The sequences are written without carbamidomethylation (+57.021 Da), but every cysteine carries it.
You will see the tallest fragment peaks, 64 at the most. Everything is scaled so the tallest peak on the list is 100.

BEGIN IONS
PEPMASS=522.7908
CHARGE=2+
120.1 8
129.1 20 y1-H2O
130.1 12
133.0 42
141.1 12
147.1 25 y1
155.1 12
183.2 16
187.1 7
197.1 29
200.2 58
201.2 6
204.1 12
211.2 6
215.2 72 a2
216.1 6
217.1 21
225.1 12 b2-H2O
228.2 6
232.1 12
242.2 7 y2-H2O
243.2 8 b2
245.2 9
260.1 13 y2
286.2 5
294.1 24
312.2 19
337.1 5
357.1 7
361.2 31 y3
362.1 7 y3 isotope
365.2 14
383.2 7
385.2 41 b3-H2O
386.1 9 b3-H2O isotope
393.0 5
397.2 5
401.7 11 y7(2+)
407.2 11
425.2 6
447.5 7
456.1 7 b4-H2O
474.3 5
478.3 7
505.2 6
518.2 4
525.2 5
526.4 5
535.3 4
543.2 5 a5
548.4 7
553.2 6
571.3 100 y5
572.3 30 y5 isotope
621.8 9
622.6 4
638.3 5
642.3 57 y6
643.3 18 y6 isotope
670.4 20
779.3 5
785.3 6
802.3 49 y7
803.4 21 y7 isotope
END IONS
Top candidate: ELCAPITIK (prob. 0.99)
Mods: only the fixed ones; Formula: C46H81N11O14S; Calculated monoisotopic mass: 1043.5685 Da; Precursor mass error: -1.4 ppm; Explained intensity: 53%; Cleavages seen: 6 of 8; Observed mass: 1043.567 Da

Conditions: The analysed material came from Plasmodium berghei anka. Experimental condition: strain: ANKA. Fragment tolerance: 0.5 m/z.